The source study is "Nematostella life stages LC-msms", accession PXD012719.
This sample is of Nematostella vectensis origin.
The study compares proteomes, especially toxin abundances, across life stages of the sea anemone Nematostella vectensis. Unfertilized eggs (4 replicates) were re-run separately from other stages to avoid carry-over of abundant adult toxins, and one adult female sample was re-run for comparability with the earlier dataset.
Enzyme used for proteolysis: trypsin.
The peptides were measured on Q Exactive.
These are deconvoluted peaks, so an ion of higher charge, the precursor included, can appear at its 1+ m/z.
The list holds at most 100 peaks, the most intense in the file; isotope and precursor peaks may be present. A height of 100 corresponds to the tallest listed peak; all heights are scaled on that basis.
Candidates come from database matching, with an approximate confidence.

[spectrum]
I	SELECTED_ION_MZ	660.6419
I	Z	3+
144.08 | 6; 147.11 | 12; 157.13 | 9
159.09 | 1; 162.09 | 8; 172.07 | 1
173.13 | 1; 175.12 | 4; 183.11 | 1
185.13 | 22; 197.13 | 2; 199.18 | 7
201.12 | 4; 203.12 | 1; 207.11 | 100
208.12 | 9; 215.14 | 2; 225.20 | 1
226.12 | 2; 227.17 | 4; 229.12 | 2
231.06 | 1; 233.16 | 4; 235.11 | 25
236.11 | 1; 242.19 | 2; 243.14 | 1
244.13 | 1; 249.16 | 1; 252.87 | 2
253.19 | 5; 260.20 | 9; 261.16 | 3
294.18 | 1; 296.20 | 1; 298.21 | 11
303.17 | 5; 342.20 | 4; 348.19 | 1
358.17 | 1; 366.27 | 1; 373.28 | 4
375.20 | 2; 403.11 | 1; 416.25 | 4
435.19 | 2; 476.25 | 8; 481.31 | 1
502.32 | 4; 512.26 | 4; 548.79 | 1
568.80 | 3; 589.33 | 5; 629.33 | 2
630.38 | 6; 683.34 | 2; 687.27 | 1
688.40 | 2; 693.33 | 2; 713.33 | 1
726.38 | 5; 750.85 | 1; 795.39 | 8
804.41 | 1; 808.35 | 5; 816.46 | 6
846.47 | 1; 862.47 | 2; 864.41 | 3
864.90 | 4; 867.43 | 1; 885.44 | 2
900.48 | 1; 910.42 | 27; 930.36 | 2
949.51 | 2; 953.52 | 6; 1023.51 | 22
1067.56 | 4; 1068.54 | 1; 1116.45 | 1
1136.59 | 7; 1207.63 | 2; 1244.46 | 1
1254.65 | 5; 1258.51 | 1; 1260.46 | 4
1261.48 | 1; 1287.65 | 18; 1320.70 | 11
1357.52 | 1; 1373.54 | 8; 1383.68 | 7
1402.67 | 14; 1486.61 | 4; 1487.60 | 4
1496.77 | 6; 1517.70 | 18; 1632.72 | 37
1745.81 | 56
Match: SFLDDDGYNHWQELLK
Reliability: 0.99
Mods: none
Share of listed intensity explained: 58%
Cleavages seen: 13 of 15
Protein: Importin-5 (NEMVEDRAFT_v1g235624, A7SKV7)
Order not fixed by the main ion series: S1-F2, G7-Y8
Annotation: y1 147.11, imm. W 159.09, int(LL-CO) 199.18, int(LD-CO) 201.12, a2 207.11, a2 iso1 208.12, int(EL-CO) 215.14, int(LL) 227.17, int(LD) 229.12, int(DD) 231.06, int(FL-CO) 233.16, b2 235.11, b2 iso1 236.11, y2-H2O 242.19, int(EL) 243.14, y2 260.20, int(FL) 261.16, b3 348.19, y3 373.28, y4 502.32, y5 630.38, y11-NH3²⁺ 693.33, y12-NH3²⁺ 750.85, y13-NH3²⁺ 808.35, y6 816.46, y14-H2O²⁺ 864.41, y14-NH3²⁺ 864.90, y7 953.52, y8 1067.56, y10 1287.65, y11 1402.67, y12 1517.70, y13 1632.72, y14 1745.81